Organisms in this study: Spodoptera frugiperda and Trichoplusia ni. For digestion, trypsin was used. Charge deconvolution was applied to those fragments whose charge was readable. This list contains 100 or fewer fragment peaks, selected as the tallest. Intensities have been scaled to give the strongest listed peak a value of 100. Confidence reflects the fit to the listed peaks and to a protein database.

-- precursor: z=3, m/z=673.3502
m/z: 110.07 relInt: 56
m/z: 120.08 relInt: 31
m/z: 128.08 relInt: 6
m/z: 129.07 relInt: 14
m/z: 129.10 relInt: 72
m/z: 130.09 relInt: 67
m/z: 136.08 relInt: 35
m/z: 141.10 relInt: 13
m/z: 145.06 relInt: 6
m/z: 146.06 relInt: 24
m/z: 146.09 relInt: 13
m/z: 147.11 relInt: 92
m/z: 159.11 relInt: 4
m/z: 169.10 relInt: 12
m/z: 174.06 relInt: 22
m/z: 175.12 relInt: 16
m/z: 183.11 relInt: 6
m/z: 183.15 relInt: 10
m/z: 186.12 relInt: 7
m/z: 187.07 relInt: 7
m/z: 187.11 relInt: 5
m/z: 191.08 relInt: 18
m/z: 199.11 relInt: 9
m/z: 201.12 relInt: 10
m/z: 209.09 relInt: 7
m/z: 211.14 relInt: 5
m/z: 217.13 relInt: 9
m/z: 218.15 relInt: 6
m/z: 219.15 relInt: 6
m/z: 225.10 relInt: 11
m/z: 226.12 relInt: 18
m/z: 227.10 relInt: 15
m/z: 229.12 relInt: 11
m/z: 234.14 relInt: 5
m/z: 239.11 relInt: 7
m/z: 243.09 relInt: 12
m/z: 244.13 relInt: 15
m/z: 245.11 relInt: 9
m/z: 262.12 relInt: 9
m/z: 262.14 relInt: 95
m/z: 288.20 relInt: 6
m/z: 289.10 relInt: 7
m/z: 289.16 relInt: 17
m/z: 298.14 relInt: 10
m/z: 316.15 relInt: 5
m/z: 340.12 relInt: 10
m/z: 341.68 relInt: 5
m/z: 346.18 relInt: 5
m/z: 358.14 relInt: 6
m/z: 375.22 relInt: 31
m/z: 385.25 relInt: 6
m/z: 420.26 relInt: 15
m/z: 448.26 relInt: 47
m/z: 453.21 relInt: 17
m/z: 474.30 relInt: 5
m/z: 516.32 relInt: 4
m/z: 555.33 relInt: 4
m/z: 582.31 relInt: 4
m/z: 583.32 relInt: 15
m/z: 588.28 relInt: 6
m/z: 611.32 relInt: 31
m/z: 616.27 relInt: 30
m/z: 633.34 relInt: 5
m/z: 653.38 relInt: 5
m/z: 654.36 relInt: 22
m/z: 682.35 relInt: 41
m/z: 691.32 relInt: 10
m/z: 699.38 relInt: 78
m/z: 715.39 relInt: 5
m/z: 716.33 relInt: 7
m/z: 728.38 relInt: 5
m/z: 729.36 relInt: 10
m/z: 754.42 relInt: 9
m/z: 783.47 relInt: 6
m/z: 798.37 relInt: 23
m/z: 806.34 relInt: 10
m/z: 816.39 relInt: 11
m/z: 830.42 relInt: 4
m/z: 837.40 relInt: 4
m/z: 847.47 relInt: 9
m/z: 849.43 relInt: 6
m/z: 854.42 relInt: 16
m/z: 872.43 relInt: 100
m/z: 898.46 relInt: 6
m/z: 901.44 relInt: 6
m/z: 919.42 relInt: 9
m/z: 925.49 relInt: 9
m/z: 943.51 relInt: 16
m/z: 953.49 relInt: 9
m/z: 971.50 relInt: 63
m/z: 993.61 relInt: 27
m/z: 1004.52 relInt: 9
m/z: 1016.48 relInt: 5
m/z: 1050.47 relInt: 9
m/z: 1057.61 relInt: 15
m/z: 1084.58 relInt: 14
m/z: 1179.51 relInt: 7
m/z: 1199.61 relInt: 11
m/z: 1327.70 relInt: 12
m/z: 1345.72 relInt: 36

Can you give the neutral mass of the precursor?
Neutral mass = 3 × (m/z − 1.00728) = 2017.029 Da.

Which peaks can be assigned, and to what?
y1: 147.11
y2: 218.15
y5: 516.32
y6: 653.38
y7: 754.42
y9: 1004.52
b2: 225.10
b3: 340.12
b4: 453.21
b5: 616.27
b6: 729.36
b7: 816.39
y1-H2O: 129.10
y1-NH3: 130.09
y2-NH3: 201.12
b7-H2O: 798.37
a5: 588.28
int. SDI-H2O: 298.14
int. SDI: 316.15
imm H: 110.07
imm Y: 136.08

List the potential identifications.
HSDIYISVVSYTHQVAAK
ID confidence: confident

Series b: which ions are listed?
b2, b3, b4, b5, b6 and b7.

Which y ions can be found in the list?
y1, y2, y5, y6, y7 and y9.